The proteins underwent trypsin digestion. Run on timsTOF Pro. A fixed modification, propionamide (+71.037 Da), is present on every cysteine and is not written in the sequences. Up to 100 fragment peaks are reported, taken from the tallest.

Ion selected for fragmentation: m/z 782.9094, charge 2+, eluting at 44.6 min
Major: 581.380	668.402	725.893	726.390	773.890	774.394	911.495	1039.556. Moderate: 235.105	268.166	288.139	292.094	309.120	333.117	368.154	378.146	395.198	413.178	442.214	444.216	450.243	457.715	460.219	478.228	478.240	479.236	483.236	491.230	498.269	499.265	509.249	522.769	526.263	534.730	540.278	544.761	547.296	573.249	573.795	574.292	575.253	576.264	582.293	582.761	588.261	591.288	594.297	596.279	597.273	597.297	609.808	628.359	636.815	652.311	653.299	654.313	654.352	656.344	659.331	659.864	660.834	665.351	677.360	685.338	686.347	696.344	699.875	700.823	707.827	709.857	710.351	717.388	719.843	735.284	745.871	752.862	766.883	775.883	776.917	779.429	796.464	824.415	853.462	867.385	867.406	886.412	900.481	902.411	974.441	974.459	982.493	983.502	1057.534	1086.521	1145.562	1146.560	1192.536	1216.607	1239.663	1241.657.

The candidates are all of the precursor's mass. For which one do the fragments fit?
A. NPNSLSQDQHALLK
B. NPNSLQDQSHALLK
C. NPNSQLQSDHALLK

The peptide is NPNSLQDQSHALLK (B). A count of matched b and y ions gives 9 for A, 13 for B and 9 for C.

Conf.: 99%
Fragment ions: {"y5": 581.380, "y6": 668.402, "y7": 796.464, "y8": 911.495, "y9": 1039.556, "y11": 1239.663, "y12²⁺": 677.360, "y13²⁺": 725.893, "b4": 413.178, "b5": 526.263, "b6": 654.313, "b11": 1192.536, "b13²⁺": 709.857, "b3-NH3": 309.120, "b11-NH3²⁺": 588.261, "a5": 498.269, "p-NH3²⁺": 774.394, "int. PNSLQ": 540.278, "y13²⁺+i": 726.390}